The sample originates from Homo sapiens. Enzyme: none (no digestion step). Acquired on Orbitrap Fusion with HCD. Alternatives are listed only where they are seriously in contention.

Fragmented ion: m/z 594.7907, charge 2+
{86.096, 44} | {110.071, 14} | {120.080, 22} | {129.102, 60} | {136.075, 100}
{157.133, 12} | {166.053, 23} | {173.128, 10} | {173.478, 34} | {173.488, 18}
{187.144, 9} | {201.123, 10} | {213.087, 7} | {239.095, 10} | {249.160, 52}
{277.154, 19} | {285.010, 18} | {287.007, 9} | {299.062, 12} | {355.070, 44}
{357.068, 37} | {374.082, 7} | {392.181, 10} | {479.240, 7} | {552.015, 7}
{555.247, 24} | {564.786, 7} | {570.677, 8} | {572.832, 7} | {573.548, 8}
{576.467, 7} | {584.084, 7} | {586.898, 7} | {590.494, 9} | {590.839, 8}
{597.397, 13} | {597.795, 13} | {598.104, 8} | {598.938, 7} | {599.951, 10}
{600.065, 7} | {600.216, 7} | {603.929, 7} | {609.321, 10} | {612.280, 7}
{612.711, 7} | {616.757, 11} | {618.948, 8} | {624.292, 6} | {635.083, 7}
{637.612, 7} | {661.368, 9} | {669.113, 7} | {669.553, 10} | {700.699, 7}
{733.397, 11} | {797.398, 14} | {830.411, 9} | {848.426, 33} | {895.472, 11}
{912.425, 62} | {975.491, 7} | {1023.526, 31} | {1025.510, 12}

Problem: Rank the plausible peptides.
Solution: {"YLDLRSFQM(+15.99)": "high"}

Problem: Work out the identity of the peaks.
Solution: 136.075 imm(Y), 912.425 y7, 249.160 a2, 86.096 imm(L/I), 848.426 y7-CH4SO, 1023.526 b8, 166.053 y1, 120.080 imm(F), 277.154 b2, 797.398 y6, 1025.510 y8, 733.397 y6-CH4SO, 895.472 b7, 392.181 b3, 661.368 b5

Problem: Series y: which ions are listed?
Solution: y1, y6, y7 and y8.

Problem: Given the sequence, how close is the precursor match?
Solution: m/z (calc) = 594.7895; error = +2.0 ppm.

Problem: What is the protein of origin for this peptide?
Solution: Aspartate--tRNA ligase, mitochondrial (DARS2, Q6PI48), residues 175 to 183.

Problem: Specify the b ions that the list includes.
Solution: b2, b3, b5, b7 and b8.